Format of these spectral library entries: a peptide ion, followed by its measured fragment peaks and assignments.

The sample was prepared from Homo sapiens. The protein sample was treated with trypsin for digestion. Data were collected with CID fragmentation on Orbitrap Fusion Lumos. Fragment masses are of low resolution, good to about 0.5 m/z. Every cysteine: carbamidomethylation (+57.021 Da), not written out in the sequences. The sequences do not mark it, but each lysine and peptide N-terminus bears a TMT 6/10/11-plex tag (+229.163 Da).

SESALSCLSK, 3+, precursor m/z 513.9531
230.2	4	?
288.7	6	y3^2+
359.3	19	b5^2+
368.8	11	y4^2+
376.3	50	y1
377.3	4	y1 isotope
393.9	5	?
402.6	13	b6^2+
403.3	5	?
411.4	4	?
412.3	13	y5^2+
428.3	18	b2-H2O
437.4	3	?
448.3	3	?
459.8	5	?
462.3	3	?
463.3	100	y2
464.3	10	y2 isotope
468.6	3	?
473.8	34	b7-H2O^2+
482.8	11	b7^2+
483.7	3	?
484.8	4	?
487.9	3	?
492.5	5	?
493.7	61	?
494.4	9	?
496.2	6	?
497.7	4	?
499.1	5	?
502.1	21	?
503.1	4	?
505.0	9	?
508.0	24	precursor-H2O^3+
525.3	3	?
530.5	5	?
539.4	65	b8^2+
558.4	4	y3-H2O
559.7	3	?
569.0	5	?
571.4	7	?
573.9	6	?
576.4	20	y3
577.4	2	y3 isotope
582.9	79	b9^2+
583.5	12	?
604.4	6	b4
632.5	3	?
656.3	3	?
668.5	3	?
691.7	8	?
692.6	9	?
693.6	9	?
717.4	18	b5
718.5	4	?
736.4	4	y4
739.5	8	?
804.4	8	b6
805.4	3	b6 isotope
852.6	4	?
868.6	3	?
872.5	2	?
873.5	10	?
964.5	10	b7
Reliability: 0.99

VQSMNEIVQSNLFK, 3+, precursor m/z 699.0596
376.3	18	y1
377.3	3	y1 isotope
460.0	5	?
474.6	3	?
483.6	3	?
489.4	1	?
516.3	8	b7^2+ or a3
516.9	7	?
523.4	44	y2
524.4	19	y2 isotope
525.4	1	?
533.1	2	?
554.3	1	?
566.1	22	b8^2+
576.5	2	?
589.9	1	?
630.2	3	?
636.5	8	y3
637.5	4	y3 isotope
664.3	1	?
665.0	3	?
673.7	13	b10^2+
674.5	1	?
675.4	1	?
682.0	2	?
683.0	1	?
687.8	9	?
721.7	4	?
722.5	1	?
730.8	4	?
733.5	2	?
750.5	4	y4
751.5	3	?
760.9	2	?
778.3	3	?
779.0	2	?
786.9	23	b12^2+
787.5	100	?
795.7	1	?
803.6	1	?
804.5	1	?
820.6	4	?
821.6	3	?
837.6	5	y5
838.5	5	?
851.9	1	?
852.5	3	?
861.0	21	?
918.5	4	b6
919.5	4	?
948.6	2	y6-NH3
949.6	2	y6-NH3 isotope
965.6	2	y6
966.6	2	?
1031.6	6	b7
1032.6	6	?
1047.7	1	?
1048.7	1	?
1130.7	5	b8
1131.7	5	?
1132.6	1	?
Reliability: 0.99

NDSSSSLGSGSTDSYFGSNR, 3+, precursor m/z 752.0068
230.2	11	?
376.2	17	y3
425.3	15	?
433.2	31	y4
434.2	9	y4 isotope
463.4	8	?
489.2	8	?
506.3	11	?
508.3	45	?
509.3	18	?
533.0	10	?
552.5	23	?
580.3	36	y5
581.3	15	y5 isotope
596.3	9	?
605.2	20	?
637.8	14	?
646.6	24	?
665.4	11	?
680.3	12	?
688.4	60	?
692.4	8	a5
703.9	16	b13-H2O^2+
706.4	9	?
707.4	14	?
709.5	29	?
716.3	16	?
719.2	15	?
720.5	100	b5
721.7	9	?
724.5	39	y14^2+
728.4	13	?
730.3	13	?
731.2	19	?
732.2	10	?
734.5	85	?
735.6	26	?
736.5	11	?
738.4	9	?
740.4	85	?
743.5	72	y6
744.4	12	y6 isotope
789.3	9	?
807.4	9	b6
820.3	11	?
828.7	9	?
829.4	31	?
830.4	12	y7
831.5	8	y7 isotope
838.5	13	?
902.7	14	?
911.9	33	b16^2+
920.5	25	b7
921.5	17	b7 isotope
940.4	13	?
945.3	16	y8
946.4	12	y8 isotope
977.5	15	b8
978.5	22	?
995.6	17	?
996.6	33	?
1047.5	10	?
1064.5	9	b9
1079.5	11	?
Reliability: 0.99

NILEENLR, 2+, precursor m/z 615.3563
230.2	4	?
271.3	1	?
316.2	1	?
343.2	1	?
344.2	9	b1
376.3	2	?
385.3	2	y3-NH3
402.3	11	y3
429.3	4	a2
457.3	9	b2
506.3	1	?
513.3	2	y4-H2O
528.4	1	?
531.3	16	y4
570.3	13	b3
576.3	1	?
577.2	1	?
582.7	8	?
583.4	100	?
584.0	5	?
585.5	1	?
594.0	5	?
597.6	1	?
599.0	1	?
606.7	17	precursor-H2O^2+
660.4	4	y5
671.5	2	?
673.6	2	?
699.5	22	b4
700.4	1	b4 isotope
773.5	12	y6
774.4	2	y6 isotope
800.5	2	a5
828.5	18	b5
845.5	2	?
854.6	1	?
886.6	8	y7
887.5	1	y7 isotope
942.6	13	b6
983.6	1	?
1000.6	6	?
1027.6	1	?
1055.6	7	b7
1057.5	1	?
1071.7	9	?
1072.6	10	?
1073.7	5	?
1074.6	7	?
1075.6	8	?
Reliability: 0.85
Also possible: NILEENIR 0.10